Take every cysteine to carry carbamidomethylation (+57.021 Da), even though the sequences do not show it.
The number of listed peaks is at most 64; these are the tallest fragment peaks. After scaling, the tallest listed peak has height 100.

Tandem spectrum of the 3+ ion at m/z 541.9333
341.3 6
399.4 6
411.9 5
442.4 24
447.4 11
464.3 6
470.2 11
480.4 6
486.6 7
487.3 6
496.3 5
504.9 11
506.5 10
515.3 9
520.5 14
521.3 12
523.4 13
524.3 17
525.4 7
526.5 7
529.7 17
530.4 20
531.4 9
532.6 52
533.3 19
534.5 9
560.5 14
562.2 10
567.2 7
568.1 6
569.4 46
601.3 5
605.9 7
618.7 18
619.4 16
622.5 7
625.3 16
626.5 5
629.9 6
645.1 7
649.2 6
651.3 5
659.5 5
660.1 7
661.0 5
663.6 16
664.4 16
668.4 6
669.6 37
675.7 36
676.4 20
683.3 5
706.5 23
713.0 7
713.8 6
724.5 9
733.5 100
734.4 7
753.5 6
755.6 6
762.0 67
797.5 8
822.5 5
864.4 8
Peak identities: 733.5 [y13(2+)], 762.0 [y14(2+)], 569.4 [y10(2+)], 675.7 [y12(2+) or b13(2+)], 618.7 [y11(2+)], 447.4 [y4 or y8(2+)], 470.2 [b5-NH3], 504.9 [y9(2+)], 562.2 [y5], 411.9 [y7(2+)], 822.5 [y7]
ID: TGDNVEDAFLDTAKK (99%)
Mods: none; Elemental formula: C69H110N18O27; Matched intensity: 35%; Protein match: Ras-related protein Rab-14 (CGI_10018074, K1QC78); Observed mass: 1622.778 Da; Order taken from the database: D3-N4, D7-A8, F9-L10, D11-K15

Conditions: The biological material was derived from Magallana gigas. Sample details: material: gill mitochondria; extract: phosphoprotein-enriched mitochondrial proteins. The proteins underwent trypsin digestion. Fragment m/z values are accurate only to about 0.5.